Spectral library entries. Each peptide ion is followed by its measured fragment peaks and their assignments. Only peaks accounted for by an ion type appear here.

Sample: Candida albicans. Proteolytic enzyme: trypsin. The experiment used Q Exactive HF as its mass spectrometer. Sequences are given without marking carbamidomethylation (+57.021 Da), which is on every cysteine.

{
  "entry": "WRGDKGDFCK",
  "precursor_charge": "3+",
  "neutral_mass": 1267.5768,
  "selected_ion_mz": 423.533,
  "peaks": [[120.0810,40.3,"immonium F"],[129.1023,100.0,"y1-H2O"],[130.0863,26.3,"y1-NH3"],[133.0430,22.1,"immonium C(cam)"],[145.0607,4.2,"internal GD-CO"],[147.1127,32.4,"y1"],[159.0916,34.4,"immonium W"],[173.0557,6.4,"internal GD"],[249.6082,6.2,"b4-NH3^2"],[280.1112,6.6,"internal FC-CO"],[285.1225,4.8,"y4^2"],[289.1328,8.9,"y2-H2O"],[290.1162,6.1,"y2-NH3"],[307.1432,57.1,"y2"],[308.1061,16.3,"internal FC"],[313.6554,24.7,"b5-NH3^2"],[320.1232,8.5,"internal GDF"],[322.1693,11.6,"b5^2"],[326.1604,23.6,"b2-NH3"],[329.1562,6.1,"internal RGD"],[341.6741,28.3,"b6-H2O^2"],[342.1682,7.4,"b6-NH3^2"],[343.1878,15.5,"b2"],[350.6794,25.1,"b6^2"],[369.1673,6.5,"y6-NH3^2"],[377.6801,14.2,"y6^2"],[399.1882,10.1,"b7-H2O^2"],[399.6797,10.6,"b7-NH3^2"],[408.1929,38.8,"b7^2"],[417.5290,34.8,"p-H2O^3"],[417.8587,43.2,"p-NH3^3"],[454.2115,69.3,"y3"],[457.2513,19.5,"internal RGDK"],[463.7048,4.0,"y8^2"],[472.7220,5.7,"b8-H2O^2"],[473.2154,4.0,"b8-NH3^2"],[481.7265,16.2,"b8^2"],[498.2088,22.9,"b4-NH3"],[515.2358,85.6,"b4"],[541.7543,9.0,"y9^2"],[551.2297,3.9,"y4-H2O"],[553.2302,5.2,"b9-NH3^2"],[553.7315,5.4,"b9-NH3^2 iso1"],[561.7421,7.0,"b9^2"],[569.2383,31.5,"y4"],[626.2595,95.4,"y5"],[643.3315,19.1,"b5"],[683.3267,4.4,"b6-NH3"],[700.3525,6.4,"b6"],[797.3672,4.8,"b7-H2O"],[798.3540,6.8,"b7-NH3"],[815.3780,21.2,"b7"]]
}
Certainty: very strong